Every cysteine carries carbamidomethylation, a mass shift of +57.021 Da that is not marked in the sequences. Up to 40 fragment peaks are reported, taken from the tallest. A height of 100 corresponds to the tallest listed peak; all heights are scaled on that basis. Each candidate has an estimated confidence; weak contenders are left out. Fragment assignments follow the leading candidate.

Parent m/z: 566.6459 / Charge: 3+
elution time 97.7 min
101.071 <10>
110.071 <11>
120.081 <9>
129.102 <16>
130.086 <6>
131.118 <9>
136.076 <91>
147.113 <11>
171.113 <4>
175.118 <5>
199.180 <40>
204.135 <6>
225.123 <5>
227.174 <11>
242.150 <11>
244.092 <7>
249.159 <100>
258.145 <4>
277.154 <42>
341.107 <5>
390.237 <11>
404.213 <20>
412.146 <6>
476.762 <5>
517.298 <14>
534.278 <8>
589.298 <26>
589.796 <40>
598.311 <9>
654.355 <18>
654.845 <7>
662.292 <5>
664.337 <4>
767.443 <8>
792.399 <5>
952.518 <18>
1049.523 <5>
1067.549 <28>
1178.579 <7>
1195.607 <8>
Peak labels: 147.11: y1 | 404.21: y4 | 517.30: y5 | 654.36: y6 | 767.44: y7 | 952.52: y10 | 476.76: y10^2+ | 1067.55: y11 | 534.28: y11^2+ | 1195.61: y12 | 598.31: y12^2+ | 654.85: y13^2+ | 277.15: b2 | 390.24: b3 | 129.10: y1-18 | 130.09: y1-17 | 258.15: y2-18 | 1049.52: y11-18 | 1178.58: y12-17 | 589.30: y12-18^2+ | 589.80: y12-17^2+ | 249.16: a2 | 171.11: internal-IG | 199.18: internal-IL-28 | 227.17: internal-IL | 242.15: internal-IQ | 244.09: internal-QD | 101.07: Imm-Q | 110.07: Imm-H | 136.08: Imm-Y
Top candidate: YILIQDGGALHIGAEK
Est. probability: 0.99
Monoisotopic mass: 1696.9148 Da
Mass error: +0.6 ppm
Cleavages seen: 10 of 15
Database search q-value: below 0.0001
Protein match: Cell surface hyaluronidase (Cemip2, Q5FWI3)
Location: 178-193
Taxon: Mus musculus
Neutral mass: 1696.916 Da

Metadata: This sample is of Mus musculus origin. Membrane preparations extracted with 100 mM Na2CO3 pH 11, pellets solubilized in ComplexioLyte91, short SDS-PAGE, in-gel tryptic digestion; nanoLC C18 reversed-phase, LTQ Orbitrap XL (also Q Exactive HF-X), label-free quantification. Protease for the digest: trypsin.